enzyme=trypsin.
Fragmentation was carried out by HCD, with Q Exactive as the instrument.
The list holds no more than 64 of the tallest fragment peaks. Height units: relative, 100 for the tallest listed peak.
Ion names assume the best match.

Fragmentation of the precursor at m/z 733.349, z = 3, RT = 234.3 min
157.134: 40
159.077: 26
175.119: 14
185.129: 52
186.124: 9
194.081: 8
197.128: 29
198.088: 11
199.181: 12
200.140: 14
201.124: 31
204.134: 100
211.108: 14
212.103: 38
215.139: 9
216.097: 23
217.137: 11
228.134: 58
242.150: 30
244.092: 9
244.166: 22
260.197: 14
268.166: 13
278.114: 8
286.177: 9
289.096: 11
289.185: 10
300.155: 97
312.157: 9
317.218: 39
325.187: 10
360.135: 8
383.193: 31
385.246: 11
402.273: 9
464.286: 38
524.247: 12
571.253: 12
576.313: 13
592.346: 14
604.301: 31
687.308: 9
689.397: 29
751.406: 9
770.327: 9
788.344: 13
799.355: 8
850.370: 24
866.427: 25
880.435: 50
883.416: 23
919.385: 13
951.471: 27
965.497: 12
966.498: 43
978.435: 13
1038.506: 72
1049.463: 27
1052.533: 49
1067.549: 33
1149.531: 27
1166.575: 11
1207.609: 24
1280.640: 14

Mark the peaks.
204.13 y2 +GK | 317.22 y3 +L | 464.29 y4 +F | 592.35 y5 +Q | 880.44 y7 +C[Carbamidomethyl]Q | 951.47 y8 +A | 1038.51 y9 +S | 228.13 b2 +VQ | 788.34 b7 | 919.39 b8 +M | 186.12 y2-H2O | 1149.53 y10-NH3 | 211.11 b2-NH3 | 770.33 b7-H2O | 200.14 a2 | 360.14 internal AC[Carbamidomethyl]Q

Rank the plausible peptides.
  VQSTNEEMLQSAC[Carbamidomethyl]QQFLGK (99%)

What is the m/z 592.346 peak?
For m/z 592.346, the assignment is y5: the last 5 residues (QFLGK), charge 1+.

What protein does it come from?
Band 7 domain-containing protein (TRIADDRAFT_21614, B3RP39, Trichoplax adhaerens), residues 75 to 93.

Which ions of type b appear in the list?
b2, b7 and b8.

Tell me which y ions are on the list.
y2, y3, y4, y5, y7, y8 and y9.